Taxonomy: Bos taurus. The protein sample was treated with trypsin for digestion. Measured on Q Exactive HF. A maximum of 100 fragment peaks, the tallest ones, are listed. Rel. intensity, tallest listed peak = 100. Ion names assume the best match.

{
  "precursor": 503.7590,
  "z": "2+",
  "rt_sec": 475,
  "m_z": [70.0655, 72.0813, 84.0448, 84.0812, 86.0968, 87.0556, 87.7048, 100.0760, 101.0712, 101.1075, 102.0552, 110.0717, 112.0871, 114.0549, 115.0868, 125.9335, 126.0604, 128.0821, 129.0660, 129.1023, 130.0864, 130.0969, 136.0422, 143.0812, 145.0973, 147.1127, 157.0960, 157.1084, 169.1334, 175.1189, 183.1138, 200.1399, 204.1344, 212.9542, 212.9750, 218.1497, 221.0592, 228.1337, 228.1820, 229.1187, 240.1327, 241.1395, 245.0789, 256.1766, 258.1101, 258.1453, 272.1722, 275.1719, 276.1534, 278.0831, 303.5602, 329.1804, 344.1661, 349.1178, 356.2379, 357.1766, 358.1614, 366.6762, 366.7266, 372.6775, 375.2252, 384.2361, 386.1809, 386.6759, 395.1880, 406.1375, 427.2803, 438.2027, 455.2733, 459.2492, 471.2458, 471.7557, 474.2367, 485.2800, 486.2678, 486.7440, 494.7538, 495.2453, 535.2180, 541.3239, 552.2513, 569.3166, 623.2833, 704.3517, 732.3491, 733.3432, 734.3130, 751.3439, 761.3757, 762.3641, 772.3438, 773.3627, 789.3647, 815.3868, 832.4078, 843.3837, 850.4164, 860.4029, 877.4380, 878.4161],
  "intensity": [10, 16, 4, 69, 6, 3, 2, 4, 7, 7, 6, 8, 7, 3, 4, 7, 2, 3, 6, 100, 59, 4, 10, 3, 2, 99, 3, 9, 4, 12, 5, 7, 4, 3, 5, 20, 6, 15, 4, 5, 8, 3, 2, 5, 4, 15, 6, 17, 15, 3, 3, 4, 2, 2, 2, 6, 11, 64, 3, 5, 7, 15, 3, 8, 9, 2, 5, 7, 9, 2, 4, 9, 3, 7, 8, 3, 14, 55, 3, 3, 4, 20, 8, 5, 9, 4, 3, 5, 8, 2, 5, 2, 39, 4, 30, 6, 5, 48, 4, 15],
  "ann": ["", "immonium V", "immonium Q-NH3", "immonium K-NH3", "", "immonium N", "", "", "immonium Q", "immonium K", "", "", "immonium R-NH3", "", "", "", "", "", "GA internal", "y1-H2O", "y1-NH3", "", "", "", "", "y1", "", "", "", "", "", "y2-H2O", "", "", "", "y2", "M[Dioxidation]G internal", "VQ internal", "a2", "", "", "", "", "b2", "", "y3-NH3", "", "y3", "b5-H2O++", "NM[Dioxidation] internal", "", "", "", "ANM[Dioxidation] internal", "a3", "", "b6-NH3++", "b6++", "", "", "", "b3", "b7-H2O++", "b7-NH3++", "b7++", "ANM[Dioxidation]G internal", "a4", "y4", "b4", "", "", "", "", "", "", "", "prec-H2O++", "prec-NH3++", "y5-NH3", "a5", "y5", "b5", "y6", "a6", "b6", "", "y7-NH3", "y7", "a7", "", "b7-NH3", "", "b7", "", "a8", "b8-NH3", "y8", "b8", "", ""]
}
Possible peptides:
- RVQANM[Dioxidation]GAK: 90%
Modified residues: dioxidation on M6; Elemental formula: C39H71N15O14S; Precursor error: +0.9 ppm; Explained intensity: 78%; Bond coverage: 8 of 8; From protein: Methylmalonate-semialdehyde/malonate-semialdehyde dehydrogenase [acylating], mitochondrial (ALDH6A1, Q07536); Taxon: Bos taurus; Observed mass: 1005.503 Da